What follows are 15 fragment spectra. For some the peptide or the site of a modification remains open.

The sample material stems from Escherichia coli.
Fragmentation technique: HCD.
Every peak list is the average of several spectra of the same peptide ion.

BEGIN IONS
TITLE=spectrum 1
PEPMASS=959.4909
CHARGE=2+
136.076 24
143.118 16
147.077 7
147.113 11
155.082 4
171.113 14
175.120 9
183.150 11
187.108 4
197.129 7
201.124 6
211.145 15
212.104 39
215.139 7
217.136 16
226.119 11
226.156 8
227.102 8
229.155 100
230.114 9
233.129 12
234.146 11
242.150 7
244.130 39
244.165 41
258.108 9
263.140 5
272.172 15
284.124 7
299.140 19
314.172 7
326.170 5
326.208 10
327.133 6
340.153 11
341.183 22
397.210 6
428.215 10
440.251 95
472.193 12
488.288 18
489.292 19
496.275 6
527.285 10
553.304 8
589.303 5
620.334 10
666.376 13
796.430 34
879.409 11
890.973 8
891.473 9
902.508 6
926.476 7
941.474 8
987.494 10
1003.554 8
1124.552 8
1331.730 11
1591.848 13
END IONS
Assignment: YYPYGSALTHVIGYVSK
Match probability: 99%
Modifications: none; Intensity explained: 18%
Fragment ions: 136.076 imm. Y, 147.113 y1, 234.146 y2, 299.140 a2, 327.133 b2, 496.275 y4, 666.376 y6, 796.430 y15²⁺, 902.508 y8, 1003.554 y9, 1331.730 y13, 1591.848 y15

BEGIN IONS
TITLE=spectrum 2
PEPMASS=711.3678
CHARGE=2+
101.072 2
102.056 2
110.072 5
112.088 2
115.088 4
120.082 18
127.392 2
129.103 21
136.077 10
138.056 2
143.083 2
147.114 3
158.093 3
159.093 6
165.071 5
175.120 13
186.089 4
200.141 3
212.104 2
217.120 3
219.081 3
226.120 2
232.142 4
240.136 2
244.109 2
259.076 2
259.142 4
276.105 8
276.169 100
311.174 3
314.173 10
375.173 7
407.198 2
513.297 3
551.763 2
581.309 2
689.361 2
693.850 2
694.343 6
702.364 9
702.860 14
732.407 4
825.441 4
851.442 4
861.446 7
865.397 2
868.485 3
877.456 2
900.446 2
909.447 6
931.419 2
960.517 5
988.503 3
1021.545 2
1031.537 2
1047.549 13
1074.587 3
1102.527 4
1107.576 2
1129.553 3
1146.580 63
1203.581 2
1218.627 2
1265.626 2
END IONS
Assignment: WGLRGGIQYDTR
Match probability: 99%
Modifications: none; Intensity explained: 61%
Fragment ions: 101.072 imm. Q, 112.088 imm. R-NH3, 136.077 imm. Y, 158.093 y1-NH3, 159.093 imm. W, 175.120 y1, 244.109 b2, 259.142 y2-NH3, 276.169 y2, 314.173 b6²⁺, 513.297 b4, 581.309 y10-NH3²⁺, 702.364 p-H2O²⁺, 702.860 p-NH3²⁺, 868.485 b8, 909.447 y8, 1047.549 y9-H2O, 1129.553 b10-NH3, 1146.580 b10, 1218.627 y11-NH3

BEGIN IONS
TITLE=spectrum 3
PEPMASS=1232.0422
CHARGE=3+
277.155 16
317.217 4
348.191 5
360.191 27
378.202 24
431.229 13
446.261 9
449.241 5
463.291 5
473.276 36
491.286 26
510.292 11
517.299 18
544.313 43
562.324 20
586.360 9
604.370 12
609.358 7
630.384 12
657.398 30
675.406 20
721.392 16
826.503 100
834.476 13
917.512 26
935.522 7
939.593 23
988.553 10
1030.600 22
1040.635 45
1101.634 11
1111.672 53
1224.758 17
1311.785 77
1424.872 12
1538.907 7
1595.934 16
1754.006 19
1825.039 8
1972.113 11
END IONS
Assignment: YITILAPIVTYFLTIFAGTGNISLATLPVIAEVAK
Match probability: 99%
Modifications: none; Intensity explained: 79%
Fragment ions: 277.155 b2, 317.217 y3, 360.191 b3-H2O, 378.202 b3, 446.261 y4, 463.291 a4, 473.276 b4-H2O, 491.286 b4, 510.292 internal PVIAE, 517.299 y5, 586.360 b5-H2O, 604.370 b5, 609.358 internal PVIAEV, 630.384 y6, 657.398 b6-H2O, 675.406 b6, 721.392 internal PIVTYF, 826.503 y8, 939.593 y9, 1040.635 y10, 1111.672 y11, 1224.758 y12, 1311.785 y13, 1424.872 y14, 1538.907 y15, 1595.934 y16, 1754.006 y18, 1825.039 y19, 1972.113 y20

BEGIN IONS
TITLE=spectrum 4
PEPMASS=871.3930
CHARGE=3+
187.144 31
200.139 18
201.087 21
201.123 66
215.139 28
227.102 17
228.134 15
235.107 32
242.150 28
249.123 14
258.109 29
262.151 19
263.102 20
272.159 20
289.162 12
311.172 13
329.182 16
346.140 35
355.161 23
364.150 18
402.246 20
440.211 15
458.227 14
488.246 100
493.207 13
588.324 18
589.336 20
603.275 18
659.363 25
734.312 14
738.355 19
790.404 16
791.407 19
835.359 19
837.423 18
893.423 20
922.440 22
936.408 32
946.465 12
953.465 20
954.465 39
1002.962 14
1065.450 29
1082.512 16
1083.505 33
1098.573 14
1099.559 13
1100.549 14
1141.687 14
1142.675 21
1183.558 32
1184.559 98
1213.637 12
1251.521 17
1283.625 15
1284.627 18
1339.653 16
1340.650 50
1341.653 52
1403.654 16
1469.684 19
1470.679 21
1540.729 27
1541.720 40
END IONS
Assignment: YKGLGEMNPEQ(+0.98)LWETTMDPESR
Match probability: 50%
Other contenders: YKGLGEMN(+0.98)PEQLWETTMDPESR, probability 40%
The site of the modification is ambiguous.
Fragment ions for the first candidate: 262.151 y2, 488.246 y4, 603.275 y5, 734.312 y6, 835.359 y7, 893.423 b8, 936.408 y8, 1065.450 y9, 1251.521 y10

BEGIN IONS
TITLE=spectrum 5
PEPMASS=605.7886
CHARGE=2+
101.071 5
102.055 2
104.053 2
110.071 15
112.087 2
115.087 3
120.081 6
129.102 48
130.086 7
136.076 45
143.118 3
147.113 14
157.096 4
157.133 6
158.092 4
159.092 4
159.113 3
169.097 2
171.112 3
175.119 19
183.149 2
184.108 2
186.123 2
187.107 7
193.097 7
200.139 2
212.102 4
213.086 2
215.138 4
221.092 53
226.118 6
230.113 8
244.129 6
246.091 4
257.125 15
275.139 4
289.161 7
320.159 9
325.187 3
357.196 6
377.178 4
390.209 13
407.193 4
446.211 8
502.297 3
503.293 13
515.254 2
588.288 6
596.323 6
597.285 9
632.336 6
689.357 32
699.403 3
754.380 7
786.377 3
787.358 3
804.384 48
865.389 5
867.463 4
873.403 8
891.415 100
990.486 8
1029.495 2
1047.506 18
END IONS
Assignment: YGVSN(+0.98)GELTGGR
Match probability: 99%
Modifications: deamidation on N5; Intensity explained: 75%
Fragment ions: 102.055 imm. E, 112.087 imm. R-NH3, 129.102 internal GV-CO, 136.076 imm. Y, 157.096 internal GV, 158.092 y1-NH3, 159.113 internal VS-CO, 169.097 internal VS-H2O, 175.119 y1, 187.107 internal VS, 193.097 a2, 215.138 internal LT, 221.092 b2, 226.118 internal GVS-H2O, 244.129 internal GVS, 289.161 y3, 320.159 b3, 390.209 y4, 407.193 b4, 446.211 y9²⁺, 503.293 y5, 515.254 y11-H2O²⁺, 632.336 y6, 689.357 y7, 786.377 y8-H2O, 787.358 y8-NH3, 804.384 y8, 873.403 y9-H2O, 891.415 y9, 990.486 y10, 1029.495 y11-H2O, 1047.506 y11

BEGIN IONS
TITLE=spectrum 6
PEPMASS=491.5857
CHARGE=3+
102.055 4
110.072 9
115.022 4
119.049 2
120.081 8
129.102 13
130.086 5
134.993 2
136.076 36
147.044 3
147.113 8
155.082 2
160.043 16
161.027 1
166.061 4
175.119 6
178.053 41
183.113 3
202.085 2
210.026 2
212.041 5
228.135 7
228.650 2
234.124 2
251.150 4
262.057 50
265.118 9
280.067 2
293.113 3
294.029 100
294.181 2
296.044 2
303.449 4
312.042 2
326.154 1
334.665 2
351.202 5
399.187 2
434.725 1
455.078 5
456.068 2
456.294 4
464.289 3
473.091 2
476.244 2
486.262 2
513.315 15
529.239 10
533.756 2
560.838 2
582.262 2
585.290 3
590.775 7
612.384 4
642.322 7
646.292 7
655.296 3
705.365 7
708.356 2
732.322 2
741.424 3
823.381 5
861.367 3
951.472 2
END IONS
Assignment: WRGNAM(+15.99)EVGPLAR
Match probability: 90%
Modifications: oxidation on M6; Intensity explained: 10%
Fragment ions: 102.055 imm. E, 175.119 y1, 228.650 y4²⁺, 456.294 y4, 513.315 y5, 585.290 b5, 612.384 y6, 732.322 b6, 741.424 y7, 861.367 b7

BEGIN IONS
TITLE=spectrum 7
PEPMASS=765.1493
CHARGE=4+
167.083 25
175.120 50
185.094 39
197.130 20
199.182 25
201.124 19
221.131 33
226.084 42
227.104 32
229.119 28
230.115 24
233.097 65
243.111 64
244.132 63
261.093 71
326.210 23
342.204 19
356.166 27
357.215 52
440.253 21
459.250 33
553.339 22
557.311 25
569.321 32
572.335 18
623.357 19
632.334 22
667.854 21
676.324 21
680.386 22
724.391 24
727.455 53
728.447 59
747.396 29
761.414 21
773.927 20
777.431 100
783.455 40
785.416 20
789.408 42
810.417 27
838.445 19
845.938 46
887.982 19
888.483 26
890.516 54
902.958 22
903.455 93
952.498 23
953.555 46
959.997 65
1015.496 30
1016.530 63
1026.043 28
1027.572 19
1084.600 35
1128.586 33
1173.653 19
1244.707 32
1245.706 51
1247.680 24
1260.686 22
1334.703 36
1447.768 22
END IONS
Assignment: YNRNQLPELIEQIN(+0.98)ASGYGLTLGVHTR
Match probability: 80%
Other contenders: YNRNQLPELIEQ(+0.98)INASGYGLTLGVHTR, probability 5%
The site of the modification is ambiguous.
Fragment ions for the first candidate: 175.120 y1, 261.093 b2-NH3, 440.253 y8-NH3²⁺, 569.321 y5, 676.324 b5, 724.391 y26⁴⁺, 761.414 a6, 783.455 y7, 789.408 b6, 953.555 y9, 1015.496 b8, 1128.586 b9, 1173.653 y11, 1260.686 y12, 1447.768 y26²⁺

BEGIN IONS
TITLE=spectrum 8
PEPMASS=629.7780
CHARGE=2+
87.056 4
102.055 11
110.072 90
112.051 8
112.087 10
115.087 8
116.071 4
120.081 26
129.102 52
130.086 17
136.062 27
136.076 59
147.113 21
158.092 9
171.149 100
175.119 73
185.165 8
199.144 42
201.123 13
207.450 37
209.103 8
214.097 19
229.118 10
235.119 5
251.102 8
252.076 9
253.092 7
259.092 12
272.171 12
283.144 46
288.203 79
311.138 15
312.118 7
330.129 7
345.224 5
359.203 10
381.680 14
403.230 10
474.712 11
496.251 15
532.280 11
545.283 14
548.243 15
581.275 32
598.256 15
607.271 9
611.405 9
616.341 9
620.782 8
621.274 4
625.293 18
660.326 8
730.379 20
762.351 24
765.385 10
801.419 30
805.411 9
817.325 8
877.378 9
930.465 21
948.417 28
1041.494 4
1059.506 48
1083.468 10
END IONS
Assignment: YFADHETGRY
Match probability: 99%
Modifications: none; Intensity explained: 30%
Fragment ions: 102.055 imm. E, 110.072 imm. H, 112.087 imm. R-NH3, 120.081 imm. F, 136.076 imm. Y, 283.144 a2, 311.138 b2, 381.680 y6²⁺, 474.712 y8²⁺, 496.251 y4, 548.243 y9²⁺, 625.293 y5, 762.351 y6, 877.378 y7, 948.417 y8

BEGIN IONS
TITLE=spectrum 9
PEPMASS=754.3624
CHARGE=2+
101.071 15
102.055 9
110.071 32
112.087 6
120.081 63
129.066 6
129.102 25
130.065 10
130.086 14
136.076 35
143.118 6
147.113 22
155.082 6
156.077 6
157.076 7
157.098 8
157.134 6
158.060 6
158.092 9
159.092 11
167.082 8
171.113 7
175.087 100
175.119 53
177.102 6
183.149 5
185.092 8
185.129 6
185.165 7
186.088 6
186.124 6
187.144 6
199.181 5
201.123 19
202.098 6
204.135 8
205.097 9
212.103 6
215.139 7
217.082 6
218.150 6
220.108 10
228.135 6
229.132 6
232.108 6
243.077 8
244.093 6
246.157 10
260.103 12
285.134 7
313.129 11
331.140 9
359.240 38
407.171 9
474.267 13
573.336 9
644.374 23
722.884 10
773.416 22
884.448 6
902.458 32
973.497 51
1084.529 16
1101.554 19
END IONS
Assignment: FGW(+15.99)QAEEAVDIAR
Match probability: 99%
Modifications: oxidation on W3; Intensity explained: 52%
Fragment ions: 101.071 imm. Q, 102.055 imm. E, 112.087 imm. R-NH3, 120.081 imm. F, 143.118 internal AV-CO, 157.134 internal IA-CO, 158.092 y1-NH3, 159.092 imm. W, 171.113 internal AV, 175.119 y1, 177.102 a2, 185.129 internal IA, 205.097 b2, 229.132 y2-NH3, 232.108 internal GW(+15.99)-CO, 246.157 y2, 260.103 internal GW(+15.99), 331.140 internal W(+15.99)Q, 359.240 y3, 407.171 b3, 474.267 y4, 573.336 y5, 644.374 y6, 773.416 y7, 884.448 y8-H2O, 902.458 y8, 973.497 y9, 1084.529 y10-NH3, 1101.554 y10

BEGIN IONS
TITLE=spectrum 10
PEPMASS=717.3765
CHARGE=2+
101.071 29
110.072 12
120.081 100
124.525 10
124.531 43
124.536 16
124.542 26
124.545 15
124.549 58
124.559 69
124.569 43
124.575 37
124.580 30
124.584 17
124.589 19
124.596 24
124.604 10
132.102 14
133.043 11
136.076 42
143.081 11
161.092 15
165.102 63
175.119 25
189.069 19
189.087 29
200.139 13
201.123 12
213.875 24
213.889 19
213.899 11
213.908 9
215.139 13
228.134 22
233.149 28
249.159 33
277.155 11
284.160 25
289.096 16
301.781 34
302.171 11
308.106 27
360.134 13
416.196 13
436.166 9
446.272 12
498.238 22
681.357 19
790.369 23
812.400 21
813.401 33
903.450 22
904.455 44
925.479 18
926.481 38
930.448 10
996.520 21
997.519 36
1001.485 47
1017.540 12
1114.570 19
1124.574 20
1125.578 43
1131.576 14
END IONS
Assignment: YILAHSMGGAISTL
Match probability: 90%
Modifications: none; Intensity explained: 15%
Fragment ions: 110.072 imm. H, 132.102 y1, 136.076 imm. Y, 215.139 y2-H2O, 233.149 y2, 249.159 a2, 277.155 b2, 302.171 y3-H2O, 930.448 b9, 1001.485 b10, 1114.570 b11

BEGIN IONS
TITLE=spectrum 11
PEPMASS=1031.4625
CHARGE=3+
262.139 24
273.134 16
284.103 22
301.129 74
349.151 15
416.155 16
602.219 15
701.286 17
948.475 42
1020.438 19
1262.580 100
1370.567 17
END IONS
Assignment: YHDADVTAFGYEYGQLPGC(+57.02)PAGFKADDK
Match probability: 90%
Modifications: carbamidomethylation on C19; Intensity explained: 90%
Fragment ions: 262.139 y2, 273.134 a2, 301.129 b2, 349.151 internal YGQ, 416.155 b3, 602.219 b5, 701.286 b6, 948.475 y9, 1020.438 b9, 1262.580 y12

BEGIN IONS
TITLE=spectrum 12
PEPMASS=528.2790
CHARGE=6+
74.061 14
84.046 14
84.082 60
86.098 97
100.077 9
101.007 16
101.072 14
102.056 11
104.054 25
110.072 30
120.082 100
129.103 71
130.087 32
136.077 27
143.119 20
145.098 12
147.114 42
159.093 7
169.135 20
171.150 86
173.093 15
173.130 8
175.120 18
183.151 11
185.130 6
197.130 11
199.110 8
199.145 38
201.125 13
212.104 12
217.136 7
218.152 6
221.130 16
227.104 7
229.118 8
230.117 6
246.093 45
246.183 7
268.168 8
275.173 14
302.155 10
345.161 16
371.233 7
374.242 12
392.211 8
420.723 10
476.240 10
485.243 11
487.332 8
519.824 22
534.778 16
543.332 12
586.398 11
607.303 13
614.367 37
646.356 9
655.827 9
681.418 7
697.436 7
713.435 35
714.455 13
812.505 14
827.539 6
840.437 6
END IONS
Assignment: VVATFPEDSHKKVEYPVAVVEGHNNATVK
Match probability: 90%
Modifications: none; Intensity explained: 49%
Fragment ions: 74.061 y1²⁺, 84.046 imm. E-H2O, 84.082 imm. K-NH3, 102.056 imm. E, 110.072 imm. H, 120.082 imm. F, 129.103 y1-H2O, 130.087 y1-NH3, 136.077 imm. Y, 147.114 y1, 171.150 a2, 199.145 b2, 201.125 y4-NH3²⁺, 246.183 y2, 268.168 internal PVA, 371.233 b4, 392.211 y7²⁺, 420.723 y8²⁺, 476.240 y9-H2O²⁺, 485.243 y9²⁺, 534.778 y10²⁺, 646.356 y6, 840.437 y8

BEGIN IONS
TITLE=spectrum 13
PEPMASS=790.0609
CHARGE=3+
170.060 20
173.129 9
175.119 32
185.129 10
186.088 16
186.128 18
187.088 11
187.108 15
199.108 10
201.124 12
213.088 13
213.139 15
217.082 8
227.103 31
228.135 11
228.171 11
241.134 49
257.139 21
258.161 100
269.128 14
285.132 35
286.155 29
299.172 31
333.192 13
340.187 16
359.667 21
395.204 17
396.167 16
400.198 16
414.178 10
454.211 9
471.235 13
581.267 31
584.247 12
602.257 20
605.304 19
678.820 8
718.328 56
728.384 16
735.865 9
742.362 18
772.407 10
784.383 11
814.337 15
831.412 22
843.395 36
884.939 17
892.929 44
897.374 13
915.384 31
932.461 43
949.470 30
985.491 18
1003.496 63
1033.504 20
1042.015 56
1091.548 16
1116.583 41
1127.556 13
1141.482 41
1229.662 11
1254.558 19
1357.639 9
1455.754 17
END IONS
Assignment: WVNALVSELNDKEQHGSQWK
Match probability: 80%
Other contenders: WVNALVSELNN(+0.98)KEQHGSQWK, probability 5%
Fragment ions for the first candidate: 258.161 a2, 286.155 b2, 299.172 internal NAL, 333.192 y2, 400.198 b3, 454.211 b4-NH3, 471.235 b4, 605.304 y5, 678.820 y11²⁺, 742.362 y6, 784.383 p-NH3³⁺, 843.395 y14²⁺, 892.929 y15²⁺, 949.470 y16²⁺, 1033.504 y18-NH3²⁺, 1042.015 y18²⁺, 1091.548 y19²⁺, 1127.556 y9

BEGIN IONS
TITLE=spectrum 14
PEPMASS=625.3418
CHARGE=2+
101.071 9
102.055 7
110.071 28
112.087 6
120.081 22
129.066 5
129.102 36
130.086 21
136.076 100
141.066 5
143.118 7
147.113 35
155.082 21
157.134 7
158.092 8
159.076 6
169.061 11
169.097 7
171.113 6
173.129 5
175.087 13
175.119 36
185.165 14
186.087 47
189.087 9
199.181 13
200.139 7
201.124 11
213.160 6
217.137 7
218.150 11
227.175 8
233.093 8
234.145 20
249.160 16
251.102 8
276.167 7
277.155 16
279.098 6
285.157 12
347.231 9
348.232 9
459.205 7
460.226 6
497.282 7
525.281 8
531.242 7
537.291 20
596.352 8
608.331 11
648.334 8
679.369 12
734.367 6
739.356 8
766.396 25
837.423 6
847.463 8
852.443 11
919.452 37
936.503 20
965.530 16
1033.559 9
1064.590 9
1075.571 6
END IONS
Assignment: GQVLIDGVDIAK plus a sodium ion in place of a proton (+21.982 Da), site not determined
Match probability: 99%
Fragment ions: 101.071 imm. Q, 129.102 y1-H2O, 130.086 y1-NH3, 147.113 y1, 158.092 a2, 169.061 b2-NH3, 186.087 b2, 200.139 y2-H2O, 201.124 y2-NH3, 218.150 y2, 285.157 b3, 648.334 b6, 739.356 y7, 852.443 y8, 919.452 b9, 965.530 y9, 1064.590 y10

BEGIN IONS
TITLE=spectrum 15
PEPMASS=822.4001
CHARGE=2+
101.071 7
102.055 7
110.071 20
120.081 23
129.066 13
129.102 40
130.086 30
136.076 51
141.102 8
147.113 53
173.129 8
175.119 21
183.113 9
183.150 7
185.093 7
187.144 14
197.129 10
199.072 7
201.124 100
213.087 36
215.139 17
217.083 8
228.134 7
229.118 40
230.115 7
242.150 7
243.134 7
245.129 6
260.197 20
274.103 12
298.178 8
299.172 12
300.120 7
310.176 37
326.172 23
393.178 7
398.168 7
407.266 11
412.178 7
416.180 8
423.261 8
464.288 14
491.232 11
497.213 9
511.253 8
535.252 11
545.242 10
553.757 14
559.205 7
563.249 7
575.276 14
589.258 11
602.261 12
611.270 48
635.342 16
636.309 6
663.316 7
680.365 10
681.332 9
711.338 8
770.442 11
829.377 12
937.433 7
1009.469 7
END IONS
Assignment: DILTGSIDGVPDIYK and a potassium ion in place of a proton (+37.956 Da), position not fixed by the fragments
Match probability: 90%
Fragment ions: 129.102 y1-H2O, 130.086 y1-NH3, 136.076 imm. Y, 147.113 y1, 201.124 a2, 229.118 b2, 310.176 y2, 326.172 internal PDI, 423.261 y3, 635.342 y5, 1009.469 b10